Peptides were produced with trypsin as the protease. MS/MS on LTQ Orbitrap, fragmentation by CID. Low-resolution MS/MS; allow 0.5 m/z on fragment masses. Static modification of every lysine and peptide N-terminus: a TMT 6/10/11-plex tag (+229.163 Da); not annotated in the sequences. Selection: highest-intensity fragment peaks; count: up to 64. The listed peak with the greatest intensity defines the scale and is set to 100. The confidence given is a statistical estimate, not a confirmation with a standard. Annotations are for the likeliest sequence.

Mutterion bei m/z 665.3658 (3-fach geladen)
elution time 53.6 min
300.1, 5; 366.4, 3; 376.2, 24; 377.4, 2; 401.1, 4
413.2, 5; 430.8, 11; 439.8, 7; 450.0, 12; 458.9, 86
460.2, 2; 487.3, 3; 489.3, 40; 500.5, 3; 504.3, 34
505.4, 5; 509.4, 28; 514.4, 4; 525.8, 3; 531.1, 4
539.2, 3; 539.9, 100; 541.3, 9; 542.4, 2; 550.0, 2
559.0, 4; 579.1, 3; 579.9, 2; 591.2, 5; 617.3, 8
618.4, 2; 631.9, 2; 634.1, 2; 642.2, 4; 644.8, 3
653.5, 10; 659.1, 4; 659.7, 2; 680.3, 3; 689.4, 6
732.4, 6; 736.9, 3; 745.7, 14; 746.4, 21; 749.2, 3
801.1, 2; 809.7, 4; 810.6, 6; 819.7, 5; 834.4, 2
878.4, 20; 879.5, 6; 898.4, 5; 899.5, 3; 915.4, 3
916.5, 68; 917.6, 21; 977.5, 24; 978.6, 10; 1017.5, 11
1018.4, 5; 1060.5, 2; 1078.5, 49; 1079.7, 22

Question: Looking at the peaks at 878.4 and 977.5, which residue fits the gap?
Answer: The interval measures 99.1 and matches valine (V), residue mass 99.1.

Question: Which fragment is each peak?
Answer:
b8^2 539.9
y6^2 458.9
y6 916.5
b8 1078.5
b7^2 489.3
y2 504.3
y7^2 509.4
y1 376.2
b7 977.5
b8 M+1 1079.7
y6 M+1 917.6
b6 878.4
b12^2 745.7
y7 1017.5
b7 M+1 978.6
y3 617.3
b11^2 689.4
b6 M+1 879.5
y4 732.4
y2 M+1 505.4
y7 M+1 1018.4
y6-18 898.4
b3 591.2
y2-17 487.3
b8-18 1060.5
y1 M+1 377.4
b10^2 631.9
y3 M+1 618.4

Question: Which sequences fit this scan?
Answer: DVFASEVTPSDLQK
Estimated probability: 99%

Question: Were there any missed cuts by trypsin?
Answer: No site was missed.

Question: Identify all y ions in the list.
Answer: y1, y2, y3, y4, y6 and y7.